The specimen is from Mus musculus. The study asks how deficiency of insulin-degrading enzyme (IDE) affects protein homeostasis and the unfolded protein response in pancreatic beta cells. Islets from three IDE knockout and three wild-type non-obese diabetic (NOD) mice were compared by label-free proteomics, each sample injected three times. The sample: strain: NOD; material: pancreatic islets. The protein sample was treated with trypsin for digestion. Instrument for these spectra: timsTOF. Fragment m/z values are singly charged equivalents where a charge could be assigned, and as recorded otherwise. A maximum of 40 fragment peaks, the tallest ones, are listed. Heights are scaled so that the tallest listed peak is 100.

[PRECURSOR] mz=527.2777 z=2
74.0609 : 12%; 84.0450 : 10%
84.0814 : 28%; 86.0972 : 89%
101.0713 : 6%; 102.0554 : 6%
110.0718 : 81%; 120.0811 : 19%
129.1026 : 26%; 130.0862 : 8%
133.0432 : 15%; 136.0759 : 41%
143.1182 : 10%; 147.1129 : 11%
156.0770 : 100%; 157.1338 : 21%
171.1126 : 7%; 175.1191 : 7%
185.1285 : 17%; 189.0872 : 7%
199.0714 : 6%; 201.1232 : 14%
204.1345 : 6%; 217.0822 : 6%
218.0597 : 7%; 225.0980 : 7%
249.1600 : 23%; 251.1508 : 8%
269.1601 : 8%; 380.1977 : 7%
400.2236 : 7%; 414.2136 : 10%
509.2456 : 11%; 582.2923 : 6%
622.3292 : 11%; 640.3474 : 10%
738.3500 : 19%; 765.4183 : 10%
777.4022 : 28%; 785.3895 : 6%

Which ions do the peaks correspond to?
86.0972 Imm-L/I, 110.0718 Imm-H, 136.0759 Imm-Y, 156.0770 y1, 225.0980 HS internal, 249.1600 a2, 251.1508 y2-H2O, 269.1601 y2, 380.1977 y7-H2O^2, 414.2136 b3, 622.3292 y6-H2O, 640.3474 y6, 777.4022 y7, 785.3895 b7

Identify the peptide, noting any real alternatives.
YIHSANVLH
Probability correct: 95%